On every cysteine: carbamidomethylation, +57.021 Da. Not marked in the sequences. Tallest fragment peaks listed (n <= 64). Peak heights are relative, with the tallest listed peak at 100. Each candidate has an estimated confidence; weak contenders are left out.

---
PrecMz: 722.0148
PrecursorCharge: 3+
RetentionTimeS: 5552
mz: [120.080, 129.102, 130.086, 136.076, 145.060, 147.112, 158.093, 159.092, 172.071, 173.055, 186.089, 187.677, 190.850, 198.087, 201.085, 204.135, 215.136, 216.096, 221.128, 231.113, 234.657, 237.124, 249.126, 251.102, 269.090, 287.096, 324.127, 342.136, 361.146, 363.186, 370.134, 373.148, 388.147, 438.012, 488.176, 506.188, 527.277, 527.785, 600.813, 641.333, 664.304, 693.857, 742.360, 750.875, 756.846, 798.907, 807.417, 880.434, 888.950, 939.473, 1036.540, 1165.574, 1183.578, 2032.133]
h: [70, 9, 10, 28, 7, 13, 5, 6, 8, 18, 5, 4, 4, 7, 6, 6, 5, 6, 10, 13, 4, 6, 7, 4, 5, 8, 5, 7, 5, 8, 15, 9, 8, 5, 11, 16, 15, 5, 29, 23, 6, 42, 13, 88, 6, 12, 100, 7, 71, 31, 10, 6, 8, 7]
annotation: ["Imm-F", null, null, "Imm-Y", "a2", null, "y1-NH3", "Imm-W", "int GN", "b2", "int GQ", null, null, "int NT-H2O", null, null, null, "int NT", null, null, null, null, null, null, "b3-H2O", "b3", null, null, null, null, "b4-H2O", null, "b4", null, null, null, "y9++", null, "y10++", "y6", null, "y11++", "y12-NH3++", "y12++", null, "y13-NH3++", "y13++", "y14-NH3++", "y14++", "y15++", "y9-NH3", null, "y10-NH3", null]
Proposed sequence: DGNTYLNWFQQRPGQSPR
Estimated confidence: high
Lower-ranked matches: n/a
Monoisotopic mass: 2163.0246 Da | Precursor mass error: -0.9 ppm | Bonds covered: 9 of 17 | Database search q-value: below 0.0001 | Precursor neutral mass: 2163.023 Da | Stretches of unproven order: D1-G2, Q10-R12, P13-R18

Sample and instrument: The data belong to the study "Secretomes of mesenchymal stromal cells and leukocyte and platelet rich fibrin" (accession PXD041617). Sampled organism(s): Homo sapiens. Experimental condition: material: L-PRF conditioned medium; extract: conditioned medium, 3 kDa ultrafiltration. The proteins were cleaved with trypsin. Note that the data were acquired on LTQ Orbitrap Elite with HCD fragmentation.